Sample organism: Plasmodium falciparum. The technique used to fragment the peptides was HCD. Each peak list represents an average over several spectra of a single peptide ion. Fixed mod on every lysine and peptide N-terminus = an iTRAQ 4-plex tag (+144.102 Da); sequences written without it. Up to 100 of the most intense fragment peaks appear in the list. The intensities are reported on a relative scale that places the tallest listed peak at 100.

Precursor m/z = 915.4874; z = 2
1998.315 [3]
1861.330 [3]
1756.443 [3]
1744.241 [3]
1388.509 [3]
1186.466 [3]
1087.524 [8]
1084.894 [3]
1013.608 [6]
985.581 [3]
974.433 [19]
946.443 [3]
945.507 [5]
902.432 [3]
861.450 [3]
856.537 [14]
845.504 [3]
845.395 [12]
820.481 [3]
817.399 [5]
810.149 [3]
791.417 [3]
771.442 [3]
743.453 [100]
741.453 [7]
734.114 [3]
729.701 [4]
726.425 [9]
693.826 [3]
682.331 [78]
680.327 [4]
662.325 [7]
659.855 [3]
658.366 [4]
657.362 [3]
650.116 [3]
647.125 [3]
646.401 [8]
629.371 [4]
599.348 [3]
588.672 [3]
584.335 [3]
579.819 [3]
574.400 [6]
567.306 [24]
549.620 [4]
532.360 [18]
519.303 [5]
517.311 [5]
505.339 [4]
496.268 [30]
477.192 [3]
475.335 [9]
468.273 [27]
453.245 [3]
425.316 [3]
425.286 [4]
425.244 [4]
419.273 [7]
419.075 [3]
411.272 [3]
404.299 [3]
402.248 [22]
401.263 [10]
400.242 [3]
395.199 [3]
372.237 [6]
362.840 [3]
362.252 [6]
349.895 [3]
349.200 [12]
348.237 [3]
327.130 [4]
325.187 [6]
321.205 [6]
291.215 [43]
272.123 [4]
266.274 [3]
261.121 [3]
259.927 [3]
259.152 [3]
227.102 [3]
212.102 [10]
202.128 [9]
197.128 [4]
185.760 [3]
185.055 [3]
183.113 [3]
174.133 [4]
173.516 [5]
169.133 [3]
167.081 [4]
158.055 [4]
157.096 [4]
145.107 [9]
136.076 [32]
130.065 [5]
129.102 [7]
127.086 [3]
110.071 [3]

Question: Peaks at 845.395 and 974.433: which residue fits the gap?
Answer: Between the peaks lies a gap of 129.038, matching glutamate (E), for which the residue mass is 129.043.

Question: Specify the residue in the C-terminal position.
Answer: Lysine [K].

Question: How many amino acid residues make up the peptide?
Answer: The peptide is 13 residues long.

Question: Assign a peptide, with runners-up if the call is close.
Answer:
* GFFADYEIPNLQK: 0.99

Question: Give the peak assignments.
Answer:
mz,ion
136.076,imm(Y)
145.107,whole tag
174.133,a1
202.128,b1
212.102,PN internal
291.215,y1
321.205,a2
325.187,IPN internal
349.200,b2
401.263,y2-18
402.248,y2-17
419.273,y2
453.245,PNLQ internal
468.273,a3
496.268,b3
532.360,y3
567.306,b4
629.371,y4-17
646.401,y4
682.331,b5
726.425,y5-17
743.453,y5
817.399,a6
845.395,b6
856.537,y6
946.443,a7
974.433,b7
985.581,y7
1087.524,b8

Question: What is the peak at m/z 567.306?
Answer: m/z 567.306, ion b4, the first 4 residues (GFFA), charge 1+.

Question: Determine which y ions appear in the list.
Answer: y1, y2, y3, y4, y5, y6 and y7.

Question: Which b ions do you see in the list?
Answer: b1, b2, b3, b4, b5, b6, b7 and b8.